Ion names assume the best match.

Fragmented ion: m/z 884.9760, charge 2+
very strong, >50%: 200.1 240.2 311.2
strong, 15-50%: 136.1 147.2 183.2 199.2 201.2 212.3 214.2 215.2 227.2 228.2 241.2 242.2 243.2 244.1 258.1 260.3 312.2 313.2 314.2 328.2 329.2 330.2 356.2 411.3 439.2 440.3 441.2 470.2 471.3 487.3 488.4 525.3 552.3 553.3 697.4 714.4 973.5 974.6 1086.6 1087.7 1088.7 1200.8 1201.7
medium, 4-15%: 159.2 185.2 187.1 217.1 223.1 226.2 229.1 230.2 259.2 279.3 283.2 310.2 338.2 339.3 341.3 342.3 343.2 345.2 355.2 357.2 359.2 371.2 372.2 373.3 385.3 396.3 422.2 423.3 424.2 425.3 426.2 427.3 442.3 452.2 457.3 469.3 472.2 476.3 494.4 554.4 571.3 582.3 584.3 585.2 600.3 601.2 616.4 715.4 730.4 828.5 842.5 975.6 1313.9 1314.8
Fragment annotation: 147.2 = y1 | 260.3 = y2 | 373.3 = y3 | 487.3 = y4 | 616.4 = y5 | 730.4 = y6 | 973.5 = y8 | 1086.6 = y9 | 258.1 = b2 | 329.2 = b3 | 457.3 = b4 | 243.2 = y2-NH3 | 240.2 = b2-H2O | 311.2 = b3-H2O | 439.2 = b4-H2O | 552.3 = b5-H2O | 553.3 = b5-NH3 | 230.2 = a2
Peptide call: EQAQLLLDQNENLIK, firm
Chemical formula: C76H129N21O27 | Precursor mass error: +0.4 ppm | Explained intensity: 28% | Bonds covered: 11 of 14 | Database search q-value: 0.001 | Protein match: Laminin subunit gamma-1 (LOC409474, A0A7M7MQZ9) | Observed mass: 1767.937 Da | Order taken from the database: E1-Q2, D8-Q9

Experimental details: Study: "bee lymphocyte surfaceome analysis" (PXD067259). The sample under study is from Apis mellifera. Recorded for this sample: material: hemocytes; extract: cell-surface tryptic shaving peptides. Proteolytic enzyme: trypsin. Instrument and fragmentation method: Orbitrap Exploris 240, HCD. Fragment masses are of low resolution, good to about 0.5 m/z.